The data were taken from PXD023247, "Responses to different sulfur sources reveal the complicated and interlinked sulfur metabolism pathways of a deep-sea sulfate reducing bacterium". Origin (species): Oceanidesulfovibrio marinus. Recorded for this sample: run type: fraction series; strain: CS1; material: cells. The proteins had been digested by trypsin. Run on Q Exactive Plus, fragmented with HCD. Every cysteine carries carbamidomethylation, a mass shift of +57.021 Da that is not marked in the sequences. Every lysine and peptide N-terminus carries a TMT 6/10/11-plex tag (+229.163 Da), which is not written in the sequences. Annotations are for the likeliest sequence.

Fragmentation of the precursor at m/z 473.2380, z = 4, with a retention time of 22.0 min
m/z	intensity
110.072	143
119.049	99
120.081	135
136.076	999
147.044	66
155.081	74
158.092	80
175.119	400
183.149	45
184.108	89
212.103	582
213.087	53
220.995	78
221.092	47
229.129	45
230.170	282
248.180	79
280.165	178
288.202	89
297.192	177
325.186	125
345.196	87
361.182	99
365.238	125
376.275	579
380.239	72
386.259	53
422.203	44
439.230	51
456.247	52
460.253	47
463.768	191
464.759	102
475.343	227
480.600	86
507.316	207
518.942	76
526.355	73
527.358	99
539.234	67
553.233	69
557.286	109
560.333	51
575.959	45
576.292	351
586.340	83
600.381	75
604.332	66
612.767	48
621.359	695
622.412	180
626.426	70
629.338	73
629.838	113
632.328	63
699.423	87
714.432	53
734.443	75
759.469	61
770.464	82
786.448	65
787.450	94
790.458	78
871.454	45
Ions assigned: y1 +K (376.275); y2 +V (475.343); y3 +F (622.412); y4 +H (759.469); y4(2+) (380.239); y5(2+) +C (460.253); a1 (365.238); imm. H (110.072); imm. F (120.081); imm. Y (136.076); intact tag (230.170)
Proposed sequence: YGDDYQCHFVK [99%]
PTMs: only the fixed ones | Precursor error: +2.4 ppm | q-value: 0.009 | Measured neutral mass: 1888.923 Da | Residues the ladder does not order: Y1-Q6